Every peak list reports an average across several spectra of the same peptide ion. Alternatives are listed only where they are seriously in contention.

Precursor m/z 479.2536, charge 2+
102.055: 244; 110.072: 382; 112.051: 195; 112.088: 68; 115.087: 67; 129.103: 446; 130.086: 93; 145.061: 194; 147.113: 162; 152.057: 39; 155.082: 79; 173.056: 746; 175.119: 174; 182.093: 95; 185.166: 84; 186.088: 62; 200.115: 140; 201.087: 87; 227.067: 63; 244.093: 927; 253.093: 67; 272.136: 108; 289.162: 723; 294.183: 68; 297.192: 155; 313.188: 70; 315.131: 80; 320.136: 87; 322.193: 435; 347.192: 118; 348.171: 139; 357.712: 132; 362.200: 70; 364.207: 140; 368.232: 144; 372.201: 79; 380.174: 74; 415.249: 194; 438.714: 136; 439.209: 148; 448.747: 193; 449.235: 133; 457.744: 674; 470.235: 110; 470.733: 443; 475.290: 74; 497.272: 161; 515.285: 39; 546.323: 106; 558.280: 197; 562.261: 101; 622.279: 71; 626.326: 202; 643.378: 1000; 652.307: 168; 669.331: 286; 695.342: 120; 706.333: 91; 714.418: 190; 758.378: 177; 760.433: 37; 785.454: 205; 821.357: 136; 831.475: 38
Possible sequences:
1. (+43.01)-EAAPAKAEK, 99%
Modifications: carbamylation on the N-terminus
Molecular formula: C40H68N12O15
Calculated monoisotopic mass: 956.4927 Da
Intensity explained: 46%
Bond coverage: 7 of 8
Organism: Escherichia coli
Stretches of unproven order: A7-E8
Annotated peaks: 102.055 is Imm-E | 129.103 is y1-H2O+ | 130.086 is y1-NH3+ | 145.061 is a1+ | 147.113 is y1+ | 173.056 is b1+ | 201.087 is internal AE | 244.093 is b2+ | 297.192 is internal PAK | 313.188 is y6-H2O++ | 315.131 is b3+ | 322.193 is y6++ | 347.192 is y3+ | 357.712 is y7++ | 368.232 is internal APAK | 475.290 is y4+ | 497.272 is internal PAKAE | 546.323 is y5+ | 643.378 is y6+ | 714.418 is y7+ | 785.454 is y8+

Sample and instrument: The biological material was derived from Escherichia coli. Frag. method: HCD.